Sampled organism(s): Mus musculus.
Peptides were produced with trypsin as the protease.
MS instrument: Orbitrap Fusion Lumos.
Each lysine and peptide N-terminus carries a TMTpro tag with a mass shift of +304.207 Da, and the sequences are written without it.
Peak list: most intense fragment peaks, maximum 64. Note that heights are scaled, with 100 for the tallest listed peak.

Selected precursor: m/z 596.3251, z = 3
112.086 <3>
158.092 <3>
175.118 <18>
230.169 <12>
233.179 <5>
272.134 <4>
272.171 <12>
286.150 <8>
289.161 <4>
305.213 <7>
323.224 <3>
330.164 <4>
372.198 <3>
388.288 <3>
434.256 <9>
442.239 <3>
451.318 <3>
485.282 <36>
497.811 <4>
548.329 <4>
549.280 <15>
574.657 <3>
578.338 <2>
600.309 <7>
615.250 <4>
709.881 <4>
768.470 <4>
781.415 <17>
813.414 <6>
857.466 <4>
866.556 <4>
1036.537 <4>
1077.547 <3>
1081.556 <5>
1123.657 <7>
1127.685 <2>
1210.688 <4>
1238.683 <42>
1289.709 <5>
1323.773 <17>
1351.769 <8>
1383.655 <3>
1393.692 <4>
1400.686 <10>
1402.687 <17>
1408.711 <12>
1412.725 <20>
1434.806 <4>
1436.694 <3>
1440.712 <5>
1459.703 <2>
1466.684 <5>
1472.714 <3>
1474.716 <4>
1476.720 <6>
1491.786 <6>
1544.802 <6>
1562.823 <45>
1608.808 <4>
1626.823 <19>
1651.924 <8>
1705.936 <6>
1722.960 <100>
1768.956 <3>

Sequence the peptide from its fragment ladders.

Precursor m/z 596.3251, charge 3+, neutral mass 1785.953 Da.

Start at 19.018 (water plus a proton) and follow the y series from the C-terminus:
y1 175.118: +156.100 = R
y2 289.161: +114.043 = N
y4 549.280: +260.119 = a gap consistent with L/I + M(+15.99), or P + Y
From the end of the y ladder to the whole peptide (MH+): 1237.68 = an unread stretch

Beginning at a proton (1.007), read the b ions from the N-terminus:
b1 434.256: +433.249 = E with the terminal +304.21
b2 866.556: +432.300 = K(+304.21)
b4 1123.657: +257.101 = a gap consistent with A + W, or E + Q
b5 1238.683: +115.026 = D
b6 1351.769: +113.086 = L/I
Last b ion to whole peptide (MH+, less water): 417.18 = an unread stretch

From b 1351.769, y 289.161 and the neutral mass: 147.04 = M(+15.99)

What the steps support is EK<257.101>DLM(+15.99)NR; they leave the rest open. Leu and Ile weigh the same, so both are written L.

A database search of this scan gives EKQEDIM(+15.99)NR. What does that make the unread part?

Gap 257.101 -> QE (257.101)
Its calculated mass is 1785.954 Da, and the precursor gives 1785.953.

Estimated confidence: 99%
Peak annotations: y1 (175.118); y2 (289.161); y4 (549.280); b1 (434.256); b2 (866.556); b3²⁺ (497.811); b4 (1123.657); b5 (1238.683); b6 (1351.769); y1-NH3 (158.092); y2-NH3 (272.134); y3-CH4SO (372.198); y4-CH4SO (485.282); y5-CH4SO (600.309); y8-CH4SO (1289.709); b7-CH4SO (1434.806); a5 (1210.688); a6 (1323.773); imm R-NH3 (112.086); intact tag (305.213)